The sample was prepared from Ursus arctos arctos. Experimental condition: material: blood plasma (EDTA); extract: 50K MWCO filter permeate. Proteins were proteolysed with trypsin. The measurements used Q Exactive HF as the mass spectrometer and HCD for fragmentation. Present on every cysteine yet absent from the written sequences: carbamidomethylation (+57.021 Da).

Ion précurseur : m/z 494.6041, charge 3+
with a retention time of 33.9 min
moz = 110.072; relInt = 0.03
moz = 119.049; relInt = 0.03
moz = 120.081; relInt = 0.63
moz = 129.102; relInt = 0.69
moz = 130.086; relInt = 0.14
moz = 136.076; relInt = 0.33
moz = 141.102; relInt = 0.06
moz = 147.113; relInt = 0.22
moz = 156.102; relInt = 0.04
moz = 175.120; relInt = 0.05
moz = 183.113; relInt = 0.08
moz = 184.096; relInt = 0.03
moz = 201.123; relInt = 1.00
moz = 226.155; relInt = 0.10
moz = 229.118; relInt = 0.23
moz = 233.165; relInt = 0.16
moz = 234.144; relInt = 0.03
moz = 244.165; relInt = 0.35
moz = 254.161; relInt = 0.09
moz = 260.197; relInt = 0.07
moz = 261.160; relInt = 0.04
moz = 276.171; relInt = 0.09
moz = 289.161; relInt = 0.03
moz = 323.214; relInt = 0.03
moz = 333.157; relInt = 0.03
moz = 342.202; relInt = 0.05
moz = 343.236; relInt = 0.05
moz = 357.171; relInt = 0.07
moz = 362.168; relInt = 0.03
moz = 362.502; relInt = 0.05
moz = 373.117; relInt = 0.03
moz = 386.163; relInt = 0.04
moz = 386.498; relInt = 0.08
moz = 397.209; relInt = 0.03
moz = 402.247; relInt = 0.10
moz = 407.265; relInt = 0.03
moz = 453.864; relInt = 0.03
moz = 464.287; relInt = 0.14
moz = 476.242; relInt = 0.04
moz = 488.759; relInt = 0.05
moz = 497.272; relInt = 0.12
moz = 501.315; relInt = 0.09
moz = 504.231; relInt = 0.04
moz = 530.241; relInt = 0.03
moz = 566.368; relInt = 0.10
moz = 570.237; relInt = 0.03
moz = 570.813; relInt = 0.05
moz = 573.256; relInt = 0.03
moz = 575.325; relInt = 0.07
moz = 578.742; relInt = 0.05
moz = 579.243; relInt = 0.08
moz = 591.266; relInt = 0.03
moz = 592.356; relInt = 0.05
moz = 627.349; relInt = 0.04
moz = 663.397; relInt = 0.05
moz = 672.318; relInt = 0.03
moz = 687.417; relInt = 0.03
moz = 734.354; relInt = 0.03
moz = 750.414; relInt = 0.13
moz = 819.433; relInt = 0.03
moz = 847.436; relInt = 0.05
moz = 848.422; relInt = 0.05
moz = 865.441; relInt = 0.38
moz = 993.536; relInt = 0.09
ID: DLLFKDSAQGFLK [99%]
Chemical formula: C69H108N16O20
Monoisotopic mass: 1480.7926 Da
Error: -1.4 ppm
Explained intensity: 63%
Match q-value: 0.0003
Neutral mass: 1480.790 Da
Residues whose order the peaks leave open: D1-L2, A8-Q9
Annotation: {"147.113": "y1", "260.197": "y2", "407.265": "y3", "464.287": "y4", "750.414": "y7", "865.441": "y8", "993.536": "y9", "497.272": "y9++", "627.349": "y11++", "229.118": "b2", "342.202": "b3", "819.433": "b7", "129.102": "y1-H2O", "130.086": "y1-NH3", "847.436": "y8-H2O", "848.422": "y8-NH3", "488.759": "y9-NH3++", "201.123": "a2", "233.165": "internal LF-CO", "261.160": "internal LF", "276.171": "internal FK", "333.157": "internal QGF", "120.081": "Imm-F"}